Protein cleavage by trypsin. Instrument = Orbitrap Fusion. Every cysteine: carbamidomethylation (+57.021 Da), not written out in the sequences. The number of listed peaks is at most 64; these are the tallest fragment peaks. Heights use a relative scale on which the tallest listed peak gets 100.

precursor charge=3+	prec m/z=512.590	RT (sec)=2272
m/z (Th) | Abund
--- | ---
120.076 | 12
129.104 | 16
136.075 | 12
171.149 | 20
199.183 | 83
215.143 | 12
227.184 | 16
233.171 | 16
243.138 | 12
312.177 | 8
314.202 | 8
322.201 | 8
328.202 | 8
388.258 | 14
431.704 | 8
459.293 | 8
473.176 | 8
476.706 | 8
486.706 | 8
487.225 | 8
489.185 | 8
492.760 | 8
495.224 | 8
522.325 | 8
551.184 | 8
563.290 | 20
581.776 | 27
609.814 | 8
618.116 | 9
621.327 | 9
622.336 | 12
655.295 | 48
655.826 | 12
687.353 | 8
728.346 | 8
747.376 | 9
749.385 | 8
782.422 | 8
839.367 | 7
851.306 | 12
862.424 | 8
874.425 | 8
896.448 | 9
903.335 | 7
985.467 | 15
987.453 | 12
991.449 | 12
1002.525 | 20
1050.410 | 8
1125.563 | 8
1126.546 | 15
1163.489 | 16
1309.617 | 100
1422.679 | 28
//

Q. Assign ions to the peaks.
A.
y3: 388.258
y4: 459.293
y7: 874.425
y9²⁺: 581.776
y10: 1309.617
y10²⁺: 655.295
y11: 1422.679
y1-H2O: 129.104
y8-NH3: 985.467
a2: 199.183
Y immonium: 136.075

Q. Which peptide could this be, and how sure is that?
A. LLFCQDHYAQLK
Assignment confidence: probable, 90%

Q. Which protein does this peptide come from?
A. High mobility group protein B4 (CK820_G0048876, A0A2J8JC71, Pan troglodytes), residues 101 to 112.